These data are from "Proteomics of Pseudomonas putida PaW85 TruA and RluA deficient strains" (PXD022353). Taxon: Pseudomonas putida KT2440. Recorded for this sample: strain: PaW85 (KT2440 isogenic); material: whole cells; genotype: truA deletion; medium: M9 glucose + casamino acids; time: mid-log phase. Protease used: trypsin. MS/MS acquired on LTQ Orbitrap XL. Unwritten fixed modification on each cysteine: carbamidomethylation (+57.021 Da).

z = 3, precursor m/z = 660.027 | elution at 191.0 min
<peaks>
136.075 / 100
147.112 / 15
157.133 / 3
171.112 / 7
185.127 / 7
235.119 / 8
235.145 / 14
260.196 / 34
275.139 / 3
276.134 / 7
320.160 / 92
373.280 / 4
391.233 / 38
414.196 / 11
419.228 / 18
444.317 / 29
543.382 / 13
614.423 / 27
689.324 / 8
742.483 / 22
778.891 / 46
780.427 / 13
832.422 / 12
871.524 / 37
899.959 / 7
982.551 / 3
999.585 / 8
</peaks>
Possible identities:
1) VGYVPTSGAFQEQAVAILK (very high, 99%)
PTMs: none; Elemental formula: C91H144N22O27; Calculated mass: 1977.0571 Da; Share of listed intensity explained: 85%; Species: Pseudomonas putida; Order taken from the database: V1-Y3, P5-A9
Matched peaks:
* 136.075 = imm Y
* 147.112 = y1
* 157.133 = AI-CO internal
* 171.112 = AV internal
* 185.127 = AI internal
* 260.196 = y2
* 276.134 = FQ internal
* 320.160 = b3
* 373.280 = y3
* 391.233 = a4
* 414.196 = PTSGA internal
* 419.228 = b4
* 444.317 = y4
* 543.382 = y5
* 614.423 = y6
* 742.483 = y7
* 780.427 = y15++
* 832.422 = b9
* 871.524 = y8
* 982.551 = y9-NH3
* 999.585 = y9